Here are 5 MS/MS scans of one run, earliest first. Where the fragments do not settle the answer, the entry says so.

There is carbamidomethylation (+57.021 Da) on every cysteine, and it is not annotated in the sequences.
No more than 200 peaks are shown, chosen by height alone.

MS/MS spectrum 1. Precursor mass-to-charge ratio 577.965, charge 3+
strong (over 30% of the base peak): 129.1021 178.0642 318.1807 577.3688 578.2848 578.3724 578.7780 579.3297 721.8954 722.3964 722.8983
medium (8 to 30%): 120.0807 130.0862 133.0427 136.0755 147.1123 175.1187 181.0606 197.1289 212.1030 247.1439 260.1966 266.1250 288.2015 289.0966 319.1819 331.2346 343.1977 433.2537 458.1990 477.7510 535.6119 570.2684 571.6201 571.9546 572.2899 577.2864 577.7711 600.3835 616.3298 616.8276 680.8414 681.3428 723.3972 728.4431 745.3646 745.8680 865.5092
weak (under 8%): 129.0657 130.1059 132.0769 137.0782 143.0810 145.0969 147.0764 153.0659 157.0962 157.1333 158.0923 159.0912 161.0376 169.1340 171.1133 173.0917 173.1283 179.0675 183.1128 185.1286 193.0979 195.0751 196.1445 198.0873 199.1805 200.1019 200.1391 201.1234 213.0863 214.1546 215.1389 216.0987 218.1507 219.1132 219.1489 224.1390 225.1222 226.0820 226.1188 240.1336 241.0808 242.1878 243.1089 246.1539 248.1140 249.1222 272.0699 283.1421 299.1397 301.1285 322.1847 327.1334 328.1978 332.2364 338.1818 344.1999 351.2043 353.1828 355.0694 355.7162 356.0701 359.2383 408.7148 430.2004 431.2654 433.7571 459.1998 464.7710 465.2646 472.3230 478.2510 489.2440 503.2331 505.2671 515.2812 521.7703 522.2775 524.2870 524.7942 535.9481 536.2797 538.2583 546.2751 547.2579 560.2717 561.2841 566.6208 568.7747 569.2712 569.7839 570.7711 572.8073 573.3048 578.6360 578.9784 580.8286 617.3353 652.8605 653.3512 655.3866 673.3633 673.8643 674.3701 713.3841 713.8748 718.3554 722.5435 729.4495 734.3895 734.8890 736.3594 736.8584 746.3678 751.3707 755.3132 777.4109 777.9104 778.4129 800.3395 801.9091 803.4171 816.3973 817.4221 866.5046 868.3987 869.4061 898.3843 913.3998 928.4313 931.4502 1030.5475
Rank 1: CQPNAITLNRQPYR at M+1
Confidence: fairly high
Calculated monoisotopic mass: 1729.8682 Da
Bonds covered: 6 of 13
Precursor neutral mass: 1730.873 Da (M+1 peak)
Annotation:
  175.1187 y1
  338.1818 y2
  524.2870 y8^2
  580.8286 y9^2
  673.3633 y11^2
  721.8954 y12^2
  289.0966 b2
  158.0923 y1-NH3
  1030.5475 y8-NH3
  515.2812 y8-H2O^2
  713.3841 y12-NH3^2
  777.4109 y13-NH3^2
  272.0699 b2-NH3
  133.0427 a1
  571.6201 precursor-H2O^3
  283.1421 internal PNA
  136.0755 Y immonium
  137.0782 Y immonium isotope
  571.9546 precursor-H2O^3 isotope
  572.2899 precursor-H2O^3 2nd isotope
  673.8643 y11^2 isotope
  674.3701 y11^2 2nd isotope
  722.3964 y12^2 isotope
  722.8983 y12^2 2nd isotope
  723.3972 y12^2 3rd isotope
  777.9104 y13-NH3^2 isotope
  778.4129 y13-NH3^2 2nd isotope

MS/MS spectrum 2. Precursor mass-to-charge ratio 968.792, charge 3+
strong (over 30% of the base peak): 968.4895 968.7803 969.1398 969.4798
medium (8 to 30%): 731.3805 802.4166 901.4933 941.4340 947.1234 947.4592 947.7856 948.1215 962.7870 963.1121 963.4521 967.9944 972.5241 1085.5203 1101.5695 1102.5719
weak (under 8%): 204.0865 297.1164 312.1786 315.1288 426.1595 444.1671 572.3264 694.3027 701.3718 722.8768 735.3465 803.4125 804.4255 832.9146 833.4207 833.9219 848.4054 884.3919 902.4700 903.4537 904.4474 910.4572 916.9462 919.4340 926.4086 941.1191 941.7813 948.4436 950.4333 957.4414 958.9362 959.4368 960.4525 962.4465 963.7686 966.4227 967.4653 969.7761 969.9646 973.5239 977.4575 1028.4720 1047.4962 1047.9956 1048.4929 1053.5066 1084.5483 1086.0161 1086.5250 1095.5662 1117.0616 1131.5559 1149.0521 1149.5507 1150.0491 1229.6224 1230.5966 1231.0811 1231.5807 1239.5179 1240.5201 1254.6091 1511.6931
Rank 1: EGQEYKIEM[+15.9949]DGYTNKEAVTEFLHR at M+1
Confidence: high
Calculated monoisotopic mass: 2902.3443 Da
Bonds covered: 15 of 23
Source protein: Uncharacterized protein (100118565, A0A7M6UW47)
Residues: 61-84
Species: Nasonia vitripennis
Precursor neutral mass: 2903.354 Da (M+1 peak)
Annotation:
  312.1786 y2
  572.3264 y4
  701.3718 y5
  802.4166 y6
  901.4933 y7
  972.5241 y8
  1101.5695 y9
  722.8768 y12^2
  804.4255 y13^2
  832.9146 y14^2
  1028.4720 y17^2
  1149.0521 y19^2
  1230.5966 y20^2
  315.1288 b3
  444.1671 b4
  848.4054 b7
  977.4575 b8
  1239.5179 b10
  966.4227 b16^2
  1084.5483 y9-NH3
  1117.0616 y19-CH4SO^2
  297.1164 b3-H2O
  426.1595 b4-H2O
  959.4368 b8-H2O
  947.1234 precursor-CH4SO^3
  962.4465 precursor-H2O^3
  962.7870 precursor-NH3^3
  833.4207 y14^2 isotope
  833.9219 y14^2 2nd isotope
  947.4592 precursor-CH4SO^3 isotope
  947.7856 precursor-CH4SO^3 2nd isotope
  948.1215 precursor-CH4SO^3 3rd isotope
  973.5239 y8 isotope
  1102.5719 y9 isotope
  1149.5507 y19^2 isotope
  1150.0491 y19^2 2nd isotope
  1240.5201 b10 isotope

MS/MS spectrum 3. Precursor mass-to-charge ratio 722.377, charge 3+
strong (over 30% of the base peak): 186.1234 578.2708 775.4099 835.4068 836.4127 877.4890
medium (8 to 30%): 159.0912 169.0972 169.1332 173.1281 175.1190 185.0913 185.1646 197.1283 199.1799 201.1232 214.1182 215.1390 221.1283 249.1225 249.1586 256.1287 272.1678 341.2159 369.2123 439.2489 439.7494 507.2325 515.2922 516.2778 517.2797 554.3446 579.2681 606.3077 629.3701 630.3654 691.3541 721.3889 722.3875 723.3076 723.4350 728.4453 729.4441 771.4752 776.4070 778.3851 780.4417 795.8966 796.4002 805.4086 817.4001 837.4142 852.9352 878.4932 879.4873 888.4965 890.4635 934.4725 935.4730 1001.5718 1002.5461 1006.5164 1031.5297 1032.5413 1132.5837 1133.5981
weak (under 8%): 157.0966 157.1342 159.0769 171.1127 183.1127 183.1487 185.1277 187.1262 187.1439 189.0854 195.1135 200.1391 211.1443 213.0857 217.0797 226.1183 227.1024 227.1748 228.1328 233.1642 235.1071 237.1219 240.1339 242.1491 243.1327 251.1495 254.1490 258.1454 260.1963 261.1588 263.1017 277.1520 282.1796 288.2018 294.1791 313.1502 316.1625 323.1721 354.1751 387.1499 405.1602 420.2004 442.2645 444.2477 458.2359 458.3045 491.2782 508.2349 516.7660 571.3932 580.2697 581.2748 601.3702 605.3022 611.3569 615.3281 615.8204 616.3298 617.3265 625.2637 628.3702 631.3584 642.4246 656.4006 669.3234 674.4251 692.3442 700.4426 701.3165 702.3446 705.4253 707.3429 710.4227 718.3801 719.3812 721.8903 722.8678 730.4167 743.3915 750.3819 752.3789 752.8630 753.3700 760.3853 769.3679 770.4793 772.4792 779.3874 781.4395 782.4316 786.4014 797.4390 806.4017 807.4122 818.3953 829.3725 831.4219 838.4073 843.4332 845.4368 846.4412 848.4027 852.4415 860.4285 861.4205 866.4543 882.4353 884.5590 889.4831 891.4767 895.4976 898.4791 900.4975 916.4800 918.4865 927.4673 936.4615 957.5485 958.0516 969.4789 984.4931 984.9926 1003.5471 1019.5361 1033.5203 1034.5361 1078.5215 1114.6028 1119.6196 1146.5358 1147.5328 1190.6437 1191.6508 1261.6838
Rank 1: SPALFLVSTTDPVGSLASNMR at M+2
Confidence: high
Calculated monoisotopic mass: 2162.1042 Da
Bonds covered: 14 of 20
Source protein: Transmembrane protein 53 (100122957, A0A7M7ISZ8)
Residues: 247-267
Species: Nasonia vitripennis
Precursor neutral mass: 2164.109 Da (M+2 peak)
Annotation:
  175.1190 y1
  420.2004 y3
  507.2325 y4
  578.2708 y5
  691.3541 y6
  778.3851 y7
  835.4068 y8
  934.4725 y9
  1031.5297 y10
  185.0913 b2
  256.1287 b3
  369.2123 b4
  516.2778 b5
  629.3701 b6
  1132.5837 b11
  817.4001 y8-H2O
  611.3569 b6-H2O
  710.4227 b7-H2O
  157.0966 a2
  228.1328 a3
  341.2159 a4
  601.3702 a6
  240.1339 internal GSL-H2O
  254.1490 internal PVG
  258.1454 internal GSL
  282.1796 internal PAL
  405.1602 internal STTD
  508.2349 y4 isotope
  517.2797 b5 isotope
  779.3874 y7 isotope
  836.4127 y8 isotope
  837.4142 y8 2nd isotope
  935.4730 y9 isotope
  1032.5413 y10 isotope

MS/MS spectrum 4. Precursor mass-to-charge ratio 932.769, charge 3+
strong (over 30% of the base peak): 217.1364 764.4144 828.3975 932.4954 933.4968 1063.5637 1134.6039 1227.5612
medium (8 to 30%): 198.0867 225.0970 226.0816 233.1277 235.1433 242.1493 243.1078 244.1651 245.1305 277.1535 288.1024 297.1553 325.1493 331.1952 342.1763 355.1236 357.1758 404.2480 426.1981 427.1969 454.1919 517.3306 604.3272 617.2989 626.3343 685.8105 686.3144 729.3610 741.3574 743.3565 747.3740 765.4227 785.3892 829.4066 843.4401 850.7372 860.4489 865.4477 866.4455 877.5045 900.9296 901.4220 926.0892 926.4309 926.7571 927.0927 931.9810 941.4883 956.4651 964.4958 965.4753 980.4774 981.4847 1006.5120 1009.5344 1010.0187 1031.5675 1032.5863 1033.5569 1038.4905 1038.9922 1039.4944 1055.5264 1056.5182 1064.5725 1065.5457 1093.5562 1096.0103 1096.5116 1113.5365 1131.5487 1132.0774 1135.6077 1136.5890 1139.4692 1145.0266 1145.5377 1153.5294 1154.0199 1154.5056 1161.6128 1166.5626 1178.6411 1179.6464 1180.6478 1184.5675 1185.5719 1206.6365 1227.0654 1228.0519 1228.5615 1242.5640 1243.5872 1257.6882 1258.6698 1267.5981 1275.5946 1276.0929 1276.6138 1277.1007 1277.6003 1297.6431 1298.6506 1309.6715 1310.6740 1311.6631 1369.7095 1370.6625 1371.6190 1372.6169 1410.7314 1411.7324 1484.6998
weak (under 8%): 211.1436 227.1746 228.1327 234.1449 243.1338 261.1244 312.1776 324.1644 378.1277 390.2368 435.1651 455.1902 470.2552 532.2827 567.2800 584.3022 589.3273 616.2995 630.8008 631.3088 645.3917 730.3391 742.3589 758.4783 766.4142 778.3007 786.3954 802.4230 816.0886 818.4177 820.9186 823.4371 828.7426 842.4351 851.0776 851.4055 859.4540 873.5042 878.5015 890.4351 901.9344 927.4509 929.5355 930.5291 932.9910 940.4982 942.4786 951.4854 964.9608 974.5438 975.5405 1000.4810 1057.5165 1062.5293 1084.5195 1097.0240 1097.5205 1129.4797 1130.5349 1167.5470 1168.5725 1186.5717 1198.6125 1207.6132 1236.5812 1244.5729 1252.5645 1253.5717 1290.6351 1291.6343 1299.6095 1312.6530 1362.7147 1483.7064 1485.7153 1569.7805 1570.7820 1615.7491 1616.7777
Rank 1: QNVFDDFQCAAEYLIDNRYTSPK at M+2
Confidence: high
Calculated monoisotopic mass: 2793.2704 Da
Bonds covered: 16 of 22
Source protein: Prolyl endopeptidase (A0A7M7LLY6)
Residues: 599-621
Species: Nasonia vitripennis
Precursor neutral mass: 2795.285 Da (M+2 peak)
Annotation:
  244.1651 y2
  331.1952 y3
  865.4477 y7
  980.4774 y8
  1093.5562 y9
  1206.6365 y10
  1369.7095 y11
  1569.7805 y13
  785.3892 y13^2
  820.9186 y14^2
  900.9296 y15^2
  964.9608 y16^2
  1038.4905 y17^2
  1096.0103 y18^2
  1153.5294 y19^2
  1227.0654 y20^2
  243.1078 b2
  342.1763 b3
  741.3574 y12-NH3^2
  1145.0266 y19-NH3^2
  1267.5981 y21-H2O^2
  225.0970 b2-H2O
  226.0816 b2-NH3
  324.1644 b3-H2O
  325.1493 b3-NH3
  926.0892 precursor-H2O^3
  378.1277 internal FDD
  390.2368 internal YLI
  866.4455 y7 isotope
  926.4309 precursor-H2O^3 isotope
  926.7571 precursor-H2O^3 2nd isotope
  927.0927 precursor-H2O^3 3rd isotope
  981.4847 y8 isotope
  1038.9922 y17^2 isotope
  1039.4944 y17^2 2nd isotope
  1096.5116 y18^2 isotope
  1145.5377 y19-NH3^2 isotope
  1227.5612 y20^2 isotope
  1570.7820 y13 isotope

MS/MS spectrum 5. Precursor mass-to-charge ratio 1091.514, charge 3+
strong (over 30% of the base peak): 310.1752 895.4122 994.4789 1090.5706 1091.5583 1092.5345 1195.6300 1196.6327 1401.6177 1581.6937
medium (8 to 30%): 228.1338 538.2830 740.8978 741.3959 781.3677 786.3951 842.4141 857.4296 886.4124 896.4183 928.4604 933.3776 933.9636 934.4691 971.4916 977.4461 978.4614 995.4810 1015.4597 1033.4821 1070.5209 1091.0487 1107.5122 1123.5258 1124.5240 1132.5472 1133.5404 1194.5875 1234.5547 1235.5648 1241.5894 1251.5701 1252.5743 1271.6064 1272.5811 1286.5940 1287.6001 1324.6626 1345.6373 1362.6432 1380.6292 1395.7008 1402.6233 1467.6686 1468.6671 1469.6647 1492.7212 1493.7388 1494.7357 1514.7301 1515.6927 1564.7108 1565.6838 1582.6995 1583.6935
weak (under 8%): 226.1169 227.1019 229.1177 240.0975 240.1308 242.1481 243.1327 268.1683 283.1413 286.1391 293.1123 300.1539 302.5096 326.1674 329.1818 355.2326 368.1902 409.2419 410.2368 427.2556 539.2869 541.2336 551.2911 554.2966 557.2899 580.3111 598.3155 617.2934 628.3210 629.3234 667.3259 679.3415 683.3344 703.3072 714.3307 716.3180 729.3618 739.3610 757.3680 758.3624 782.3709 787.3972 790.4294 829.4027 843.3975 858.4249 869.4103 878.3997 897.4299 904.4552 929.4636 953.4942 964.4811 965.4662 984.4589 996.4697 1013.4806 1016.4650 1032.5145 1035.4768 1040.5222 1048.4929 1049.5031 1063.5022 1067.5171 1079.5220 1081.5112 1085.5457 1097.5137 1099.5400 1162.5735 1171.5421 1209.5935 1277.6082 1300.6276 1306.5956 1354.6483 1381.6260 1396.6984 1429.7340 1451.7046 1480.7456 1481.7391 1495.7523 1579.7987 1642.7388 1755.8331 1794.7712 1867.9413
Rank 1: GLLGDATEEFVETLN[+0.9840]VNSEQEVNNEEVYK at M+2
Confidence: low
Other candidates: GLLGDATEEFVETLNVNSEQEVNNEEVYK at M+3 [very low]
The extra dalton could be deamidation or an isotope peak.
Precursor neutral mass: 3271.520 Da (M+2 peak)
Annotation for the first candidate:
  310.1752 y2
  409.2419 y3
  538.2830 y4
  667.3259 y5
  781.3677 y6
  895.4122 y7
  994.4789 y8
  1123.5258 y9
  1251.5701 y10
  1380.6292 y11
  1467.6686 y12
  1581.6937 y13
  628.3210 b7
  757.3680 b8
  886.4124 b9
  1033.4821 b10
  1132.5472 b11
  1362.6432 b13
  977.4461 y8-NH3
  1234.5547 y10-NH3
  617.2934 y10-H2O^2
  996.4697 y17-H2O^2
  739.3610 b8-H2O
  1015.4597 b10-H2O
  286.1391 internal LGD
  539.2869 y4 isotope
  629.3234 b7 isotope
  782.3709 y6 isotope
  896.4183 y7 isotope
  995.4810 y8 isotope
  1016.4650 b10-H2O isotope
  1124.5240 y9 isotope
  1235.5648 y10-NH3 isotope
  1252.5743 y10 isotope
  1381.6260 y11 isotope
  1468.6671 y12 isotope
  1469.6647 y12 2nd isotope
  1582.6995 y13 isotope
  1583.6935 y13 2nd isotope

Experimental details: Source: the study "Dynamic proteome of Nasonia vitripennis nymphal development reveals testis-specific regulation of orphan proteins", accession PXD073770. The sample was prepared from Nasonia vitripennis. Peptides were produced with trypsin as the protease. The spectra were recorded on Q Exactive HF.